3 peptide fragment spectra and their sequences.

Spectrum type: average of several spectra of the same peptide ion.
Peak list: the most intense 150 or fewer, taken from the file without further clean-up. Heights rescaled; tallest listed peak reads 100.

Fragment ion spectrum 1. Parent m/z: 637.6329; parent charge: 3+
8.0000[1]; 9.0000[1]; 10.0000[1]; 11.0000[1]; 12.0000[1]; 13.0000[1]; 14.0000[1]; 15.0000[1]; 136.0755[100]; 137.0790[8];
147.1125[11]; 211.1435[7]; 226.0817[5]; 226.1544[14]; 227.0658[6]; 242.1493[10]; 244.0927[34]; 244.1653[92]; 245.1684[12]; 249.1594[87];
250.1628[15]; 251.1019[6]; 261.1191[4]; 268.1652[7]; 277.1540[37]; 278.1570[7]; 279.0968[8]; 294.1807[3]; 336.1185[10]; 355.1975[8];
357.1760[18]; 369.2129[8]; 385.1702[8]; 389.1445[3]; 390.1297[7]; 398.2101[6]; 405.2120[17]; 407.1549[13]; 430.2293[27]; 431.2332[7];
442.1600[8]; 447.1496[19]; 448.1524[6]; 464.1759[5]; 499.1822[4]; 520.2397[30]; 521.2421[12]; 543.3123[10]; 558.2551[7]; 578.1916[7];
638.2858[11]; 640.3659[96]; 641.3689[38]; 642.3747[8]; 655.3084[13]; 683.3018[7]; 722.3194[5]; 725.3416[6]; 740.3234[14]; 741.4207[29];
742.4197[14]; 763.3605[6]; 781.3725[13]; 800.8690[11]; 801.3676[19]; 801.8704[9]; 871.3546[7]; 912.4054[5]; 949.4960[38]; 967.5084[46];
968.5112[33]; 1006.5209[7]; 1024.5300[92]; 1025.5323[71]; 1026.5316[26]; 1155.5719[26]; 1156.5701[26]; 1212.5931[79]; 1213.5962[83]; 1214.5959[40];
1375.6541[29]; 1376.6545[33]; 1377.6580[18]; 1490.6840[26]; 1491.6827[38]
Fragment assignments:
147.1125 → y_1
244.1653 → y_2
430.2293 → y_4
543.3123 → y_5
640.3659 → y_6
741.4207 → y_7
967.5084 → y_9
1024.5300 → y_10
277.1540 → b_2
405.2120 → b_3
520.2397 → b_4
683.3018 → b_5
740.3234 → b_6
226.1544 → y_2-H2O
355.1975 → y_3-H2O
949.4960 → y_9-H2O
1006.5209 → y_10-H2O
722.3194 → b_6-H2O
249.1594 → a_2
655.3084 → a_5
211.1435 → internal PL
242.1493 → internal LQ
244.0927 → internal QD
251.1019 → internal DY-CO
268.1652 → internal PLG
279.0968 → internal DY
336.1185 → internal DYG
357.1760 → internal LQD
369.2129 → internal TPLG
385.1702 → internal GPET
407.1549 → internal QDY
464.1759 → internal QDYG
136.0755 → immonium Y
137.0790 → immonium Y isotope
245.1684 → y_2 isotope
250.1628 → a_2 isotope
278.1570 → b_2 isotope
431.2332 → y_4 isotope
521.2421 → b_4 isotope
641.3689 → y_6 isotope
642.3747 → y_6 2nd isotope
742.4197 → y_7 isotope
968.5112 → y_9 isotope
1025.5323 → y_10 isotope
1026.5316 → y_10 2nd isotope
Best candidate: YLQDYGM(+15.99)GPETPLGEPK, 99%

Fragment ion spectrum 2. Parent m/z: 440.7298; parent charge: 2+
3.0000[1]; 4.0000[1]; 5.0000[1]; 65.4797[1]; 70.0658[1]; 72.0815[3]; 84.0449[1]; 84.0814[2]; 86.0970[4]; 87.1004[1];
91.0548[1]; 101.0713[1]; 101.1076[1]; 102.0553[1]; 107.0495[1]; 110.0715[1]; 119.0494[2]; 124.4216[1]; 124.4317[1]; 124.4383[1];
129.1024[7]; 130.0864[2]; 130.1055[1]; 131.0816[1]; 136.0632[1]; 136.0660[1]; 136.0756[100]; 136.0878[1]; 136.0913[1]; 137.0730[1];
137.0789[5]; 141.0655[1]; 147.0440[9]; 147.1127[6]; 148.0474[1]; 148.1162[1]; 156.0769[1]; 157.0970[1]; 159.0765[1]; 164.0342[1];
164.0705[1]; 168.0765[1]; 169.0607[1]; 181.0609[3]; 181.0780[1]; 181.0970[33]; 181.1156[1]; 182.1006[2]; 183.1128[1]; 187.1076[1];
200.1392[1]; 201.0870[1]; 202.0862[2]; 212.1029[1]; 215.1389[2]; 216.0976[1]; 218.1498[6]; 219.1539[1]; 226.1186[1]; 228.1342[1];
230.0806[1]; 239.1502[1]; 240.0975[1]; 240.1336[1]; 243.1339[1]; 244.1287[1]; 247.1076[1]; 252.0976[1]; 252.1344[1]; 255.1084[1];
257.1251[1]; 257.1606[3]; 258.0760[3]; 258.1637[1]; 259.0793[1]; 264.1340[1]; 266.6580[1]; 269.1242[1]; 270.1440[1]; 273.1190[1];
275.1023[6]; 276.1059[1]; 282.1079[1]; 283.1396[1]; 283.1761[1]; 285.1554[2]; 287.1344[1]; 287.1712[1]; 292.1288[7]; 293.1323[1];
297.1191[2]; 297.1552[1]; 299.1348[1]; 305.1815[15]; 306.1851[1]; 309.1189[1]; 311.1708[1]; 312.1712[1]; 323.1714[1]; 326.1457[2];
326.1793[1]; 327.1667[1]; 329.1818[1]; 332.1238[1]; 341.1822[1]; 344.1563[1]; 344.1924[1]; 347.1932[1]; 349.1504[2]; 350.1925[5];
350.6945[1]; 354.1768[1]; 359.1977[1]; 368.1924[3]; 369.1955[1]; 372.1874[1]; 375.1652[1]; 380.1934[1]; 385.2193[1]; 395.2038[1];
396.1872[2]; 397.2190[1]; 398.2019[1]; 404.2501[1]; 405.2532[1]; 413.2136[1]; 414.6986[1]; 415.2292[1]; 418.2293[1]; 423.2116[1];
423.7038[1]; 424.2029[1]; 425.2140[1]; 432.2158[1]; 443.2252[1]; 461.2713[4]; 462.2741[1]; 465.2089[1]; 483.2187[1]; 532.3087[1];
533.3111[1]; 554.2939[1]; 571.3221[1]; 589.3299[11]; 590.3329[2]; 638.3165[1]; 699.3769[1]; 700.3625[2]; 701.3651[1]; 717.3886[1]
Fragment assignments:
147.1127 → y_1
218.1498 → y_2
305.1815 → y_3
404.2501 → y_4
461.2713 → y_5
532.3087 → y_6
266.6580 → y_6++
589.3299 → y_7
717.3886 → y_8
359.1977 → y_8++
292.1288 → b_2
349.1504 → b_3
129.1024 → y_1-H2O
130.0864 → y_1-NH3
200.1392 → y_2-H2O
287.1712 → y_3-H2O
571.3221 → y_7-H2O
699.3769 → y_8-H2O
700.3625 → y_8-NH3
350.1925 → y_8-H2O++
275.1023 → b_2-NH3
332.1238 → b_3-NH3
264.1340 → a_2
432.2158 → parent-NH3++
131.0816 → internal SA-CO
141.0655 → internal SA-H2O
157.0970 → internal GV
159.0765 → internal SA
187.1076 → internal VS
226.1186 → internal GVS-H2O
228.1342 → internal AGV
244.1287 → internal GVS
257.1251 → internal QGA
285.1554 → internal GAGV
72.0815 → immonium V
84.0449 → immonium Q-NH3
84.0814 → immonium K-NH3
101.0713 → immonium Q
101.1076 → immonium K
136.0756 → immonium Y
130.1055 → y_1-H2O isotope
148.1162 → y_1 isotope
219.1539 → y_2 isotope
276.1059 → b_2-NH3 isotope
293.1323 → b_2 isotope
306.1851 → y_3 isotope
350.6945 → y_8-H2O++ isotope
405.2532 → y_4 isotope
462.2741 → y_5 isotope
533.3111 → y_6 isotope
590.3329 → y_7 isotope
701.3651 → y_8-NH3 isotope
Best candidate: YQGAGVSAK, 99%

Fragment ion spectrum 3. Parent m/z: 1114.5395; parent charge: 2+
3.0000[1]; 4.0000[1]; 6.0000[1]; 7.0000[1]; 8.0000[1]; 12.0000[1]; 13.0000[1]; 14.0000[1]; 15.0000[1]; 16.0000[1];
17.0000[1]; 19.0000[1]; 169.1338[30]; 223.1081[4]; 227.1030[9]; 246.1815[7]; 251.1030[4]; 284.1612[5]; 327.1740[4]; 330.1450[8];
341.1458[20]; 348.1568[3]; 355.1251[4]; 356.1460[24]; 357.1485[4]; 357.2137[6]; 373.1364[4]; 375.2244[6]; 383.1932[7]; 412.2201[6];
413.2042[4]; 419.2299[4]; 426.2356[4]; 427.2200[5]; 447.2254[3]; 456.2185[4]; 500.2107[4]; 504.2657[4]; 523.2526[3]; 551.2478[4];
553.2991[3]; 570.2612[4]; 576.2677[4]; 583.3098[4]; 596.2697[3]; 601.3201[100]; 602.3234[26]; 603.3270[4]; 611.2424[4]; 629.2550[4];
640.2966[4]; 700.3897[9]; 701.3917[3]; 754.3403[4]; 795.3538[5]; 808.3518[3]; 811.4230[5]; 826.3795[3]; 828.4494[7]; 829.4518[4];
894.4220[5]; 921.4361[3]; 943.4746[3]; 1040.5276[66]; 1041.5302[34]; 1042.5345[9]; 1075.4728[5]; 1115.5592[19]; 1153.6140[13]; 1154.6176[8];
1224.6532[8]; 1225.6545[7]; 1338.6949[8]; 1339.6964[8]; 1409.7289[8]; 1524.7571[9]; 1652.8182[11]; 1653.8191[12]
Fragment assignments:
246.1815 → y_2
375.2244 → y_3
504.2657 → y_4
601.3201 → y_5
700.3897 → y_6
828.4494 → y_7
943.4746 → y_8
1040.5276 → y_9
1153.6140 → y_10
1224.6532 → y_11
1338.6949 → y_12
1409.7289 → y_13
1524.7571 → y_14
1652.8182 → y_16
251.1030 → b_2
348.1568 → b_3
447.2254 → b_4
576.2677 → b_5
1075.4728 → b_11
357.2137 → y_3-H2O
583.3098 → y_5-H2O
811.4230 → y_7-NH3
330.1450 → b_3-H2O
223.1081 → a_2
419.2299 → a_4
227.1030 → internal PE
284.1612 → internal SPV
341.1458 → internal PDQ
356.1460 → internal PEE
373.1364 → internal EGAD
383.1932 → internal PVEG
413.2042 → internal SPVE
357.1485 → internal PEE isotope
602.3234 → y_5 isotope
603.3270 → y_5 2nd isotope
701.3917 → y_6 isotope
829.4518 → y_7 isotope
1041.5302 → y_9 isotope
1042.5345 → y_9 2nd isotope
1154.6176 → y_10 isotope
1225.6545 → y_11 isotope
1339.6964 → y_12 isotope
1653.8191 → y_16 isotope
Best candidate: YSPVEGADANALPDQVPEEVK, 99%

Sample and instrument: The biological material was derived from Escherichia coli. Peptide fragmentation: HCD.